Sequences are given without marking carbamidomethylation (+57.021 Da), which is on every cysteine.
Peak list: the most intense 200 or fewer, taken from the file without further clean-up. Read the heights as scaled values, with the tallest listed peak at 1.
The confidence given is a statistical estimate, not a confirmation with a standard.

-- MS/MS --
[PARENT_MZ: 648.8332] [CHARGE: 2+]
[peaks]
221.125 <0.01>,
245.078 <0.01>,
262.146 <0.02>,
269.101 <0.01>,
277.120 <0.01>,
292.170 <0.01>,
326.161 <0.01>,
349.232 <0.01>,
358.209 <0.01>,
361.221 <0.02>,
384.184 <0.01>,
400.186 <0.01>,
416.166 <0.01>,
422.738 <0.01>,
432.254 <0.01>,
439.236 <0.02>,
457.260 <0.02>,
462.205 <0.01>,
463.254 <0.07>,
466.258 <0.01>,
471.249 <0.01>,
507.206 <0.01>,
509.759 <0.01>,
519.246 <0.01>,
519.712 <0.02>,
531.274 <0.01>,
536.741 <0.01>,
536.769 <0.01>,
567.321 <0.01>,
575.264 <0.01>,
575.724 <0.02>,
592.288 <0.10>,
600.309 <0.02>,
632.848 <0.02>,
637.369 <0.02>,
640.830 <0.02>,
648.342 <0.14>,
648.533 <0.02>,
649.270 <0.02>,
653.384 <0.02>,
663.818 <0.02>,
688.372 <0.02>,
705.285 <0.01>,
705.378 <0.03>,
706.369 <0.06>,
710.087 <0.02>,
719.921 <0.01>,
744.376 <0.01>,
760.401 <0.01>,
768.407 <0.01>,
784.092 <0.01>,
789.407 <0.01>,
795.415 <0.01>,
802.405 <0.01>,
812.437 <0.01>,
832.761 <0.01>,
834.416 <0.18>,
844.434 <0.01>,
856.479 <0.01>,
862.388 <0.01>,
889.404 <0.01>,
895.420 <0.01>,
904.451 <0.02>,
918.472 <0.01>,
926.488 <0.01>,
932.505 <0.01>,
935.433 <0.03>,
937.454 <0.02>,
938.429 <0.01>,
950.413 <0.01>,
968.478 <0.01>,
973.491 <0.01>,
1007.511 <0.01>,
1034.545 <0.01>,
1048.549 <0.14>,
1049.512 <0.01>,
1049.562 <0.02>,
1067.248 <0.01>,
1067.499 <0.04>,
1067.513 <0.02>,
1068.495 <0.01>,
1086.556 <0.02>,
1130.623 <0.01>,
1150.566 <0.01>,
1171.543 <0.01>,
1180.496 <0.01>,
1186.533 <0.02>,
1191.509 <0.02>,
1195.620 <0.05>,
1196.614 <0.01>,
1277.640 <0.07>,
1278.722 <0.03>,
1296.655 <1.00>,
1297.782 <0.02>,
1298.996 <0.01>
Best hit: TFK(hib)EICAVSR
P(correct): 0.90
Close rivals: none found
Mods: hydroxyisobutyrylation on K3
Formula: C56H93N15O18S
Precursor mass error: -1.9 ppm
Cleavages seen: 8 of 9
Species: Mus musculus
Precursor neutral mass: 1295.652 Da
Identified fragments:
- 221.13: a2
- 262.15: y2
- 361.22: y3
- 432.25: y4
- 463.25: b3
- 509.76: b8-NH3^2
- 575.26: b4-NH3
- 592.29: b4
- 705.38: b5
- 834.42: y7
- 1048.55: y8
- 1049.56: y8 iso1
- 1195.62: y9
- 1196.61: y9 iso1
- 1296.66: precursor

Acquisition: This one is from Mus musculus. Sample details: material: kidney. Enzymatic digestion was performed using trypsin. Measurements were performed with timsTOF Pro as the instrument. Charge deconvolution was applied to those fragments whose charge was readable.